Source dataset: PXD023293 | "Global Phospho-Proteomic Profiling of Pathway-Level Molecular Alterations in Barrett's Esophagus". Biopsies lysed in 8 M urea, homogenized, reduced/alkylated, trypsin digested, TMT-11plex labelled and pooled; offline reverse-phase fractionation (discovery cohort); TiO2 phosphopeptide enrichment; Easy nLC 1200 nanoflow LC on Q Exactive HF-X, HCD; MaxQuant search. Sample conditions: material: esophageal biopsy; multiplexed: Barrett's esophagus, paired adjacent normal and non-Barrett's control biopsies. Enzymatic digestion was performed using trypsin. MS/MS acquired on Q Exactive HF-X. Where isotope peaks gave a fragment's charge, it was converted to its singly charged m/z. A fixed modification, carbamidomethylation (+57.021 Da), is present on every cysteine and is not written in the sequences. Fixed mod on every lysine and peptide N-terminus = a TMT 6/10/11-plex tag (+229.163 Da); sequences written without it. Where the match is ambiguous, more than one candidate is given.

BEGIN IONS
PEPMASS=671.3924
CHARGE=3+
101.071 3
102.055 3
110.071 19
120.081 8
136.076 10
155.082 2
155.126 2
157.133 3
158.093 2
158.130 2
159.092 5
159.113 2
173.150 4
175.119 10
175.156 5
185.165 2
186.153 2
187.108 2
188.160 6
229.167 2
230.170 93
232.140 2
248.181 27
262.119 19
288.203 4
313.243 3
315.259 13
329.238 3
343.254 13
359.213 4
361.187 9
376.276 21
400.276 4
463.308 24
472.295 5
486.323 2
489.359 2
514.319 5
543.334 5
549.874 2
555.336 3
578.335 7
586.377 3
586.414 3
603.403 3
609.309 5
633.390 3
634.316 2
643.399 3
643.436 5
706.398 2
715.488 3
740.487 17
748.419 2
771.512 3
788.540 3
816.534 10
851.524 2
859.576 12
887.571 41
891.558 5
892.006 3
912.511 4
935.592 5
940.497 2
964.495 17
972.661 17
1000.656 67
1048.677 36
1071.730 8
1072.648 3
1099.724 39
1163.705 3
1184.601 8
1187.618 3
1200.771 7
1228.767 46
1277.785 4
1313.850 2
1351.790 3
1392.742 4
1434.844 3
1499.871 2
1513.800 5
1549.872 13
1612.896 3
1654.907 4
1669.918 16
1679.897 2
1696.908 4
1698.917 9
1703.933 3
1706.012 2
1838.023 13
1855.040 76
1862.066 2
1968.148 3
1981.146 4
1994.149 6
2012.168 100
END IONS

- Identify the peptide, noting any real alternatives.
  IGNFSTDIKDSK - firm, 99%

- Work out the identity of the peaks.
  immonium F at 120.081, tag ion at 230.170, a1 at 315.259, b1 at 343.254, y1 at 376.276, b2 at 400.276, y2 at 463.308, a3 at 486.323, b3 at 514.319, y3 at 578.335, b5 at 748.419, y4 at 935.592, b7 at 964.495, y5 at 1048.677, y6 at 1163.705, y8 at 1351.790, b9 at 1434.844, b10 at 1549.872, y10 at 1612.896, y11 at 1669.918, precursor at 2012.168

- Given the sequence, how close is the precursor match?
  Theoretical m/z 671.3926; mass error -0.2 ppm.